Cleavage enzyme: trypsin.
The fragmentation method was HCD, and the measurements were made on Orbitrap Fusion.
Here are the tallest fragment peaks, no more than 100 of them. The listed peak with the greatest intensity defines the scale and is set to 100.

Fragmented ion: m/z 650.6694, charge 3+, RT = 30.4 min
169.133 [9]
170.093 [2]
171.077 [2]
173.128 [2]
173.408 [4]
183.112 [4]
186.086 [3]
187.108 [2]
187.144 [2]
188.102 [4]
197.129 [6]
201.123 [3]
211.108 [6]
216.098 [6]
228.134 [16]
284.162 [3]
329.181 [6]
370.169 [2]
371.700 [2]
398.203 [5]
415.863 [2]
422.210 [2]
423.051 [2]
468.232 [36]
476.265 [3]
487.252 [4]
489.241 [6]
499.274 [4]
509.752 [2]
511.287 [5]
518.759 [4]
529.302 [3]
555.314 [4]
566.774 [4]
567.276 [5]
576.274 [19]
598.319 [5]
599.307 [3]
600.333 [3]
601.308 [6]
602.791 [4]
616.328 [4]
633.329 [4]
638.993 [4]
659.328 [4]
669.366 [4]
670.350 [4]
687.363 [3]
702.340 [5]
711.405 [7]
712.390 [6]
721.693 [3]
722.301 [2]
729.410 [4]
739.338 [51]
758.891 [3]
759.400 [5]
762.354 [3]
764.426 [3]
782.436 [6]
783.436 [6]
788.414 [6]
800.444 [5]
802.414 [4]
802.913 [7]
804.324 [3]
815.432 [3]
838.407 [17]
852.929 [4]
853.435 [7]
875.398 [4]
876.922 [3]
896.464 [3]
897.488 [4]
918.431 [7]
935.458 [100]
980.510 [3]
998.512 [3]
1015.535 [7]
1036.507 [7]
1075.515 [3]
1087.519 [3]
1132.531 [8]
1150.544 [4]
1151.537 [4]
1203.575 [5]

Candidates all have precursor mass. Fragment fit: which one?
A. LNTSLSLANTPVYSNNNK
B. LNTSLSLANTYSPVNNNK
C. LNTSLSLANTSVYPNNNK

A fits best.

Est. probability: 99%
Labelled peaks:
188.102	y3++
489.241	y4
576.274	y5
739.338	y6
370.169	y6++
838.407	y7
935.458	y8
468.232	y8++
1036.507	y9
518.759	y9++
1150.544	y10
228.134	b2
329.181	b3
529.302	b5
616.328	b6
729.410	b7
800.444	b8
1015.535	b10
722.301	y6-NH3
918.431	y8-NH3
509.752	y9-H2O++
1132.531	y10-H2O
566.774	y10-H2O++
1203.575	y11-H2O
602.791	y11-NH3++
659.328	y12-NH3++
702.340	y13-H2O++
758.891	y14-H2O++
802.414	y15-H2O++
852.929	y16-H2O++
211.108	b2-NH3
398.203	b4-H2O
511.287	b5-H2O
598.319	b6-H2O
599.307	b6-NH3
711.405	b7-H2O
712.390	b7-NH3
782.436	b8-H2O
998.512	b10-NH3
169.133	internal-PV-CO
173.128	internal-SL-CO
183.112	internal-SL-H2O
186.086	internal-AN
197.129	internal-PV
201.123	internal-SL
216.098	internal-NT
567.276	y10-H2O++ isotope
802.913	y15-H2O++ isotope
853.435	y16-H2O++ isotope
1151.537	y10 isotope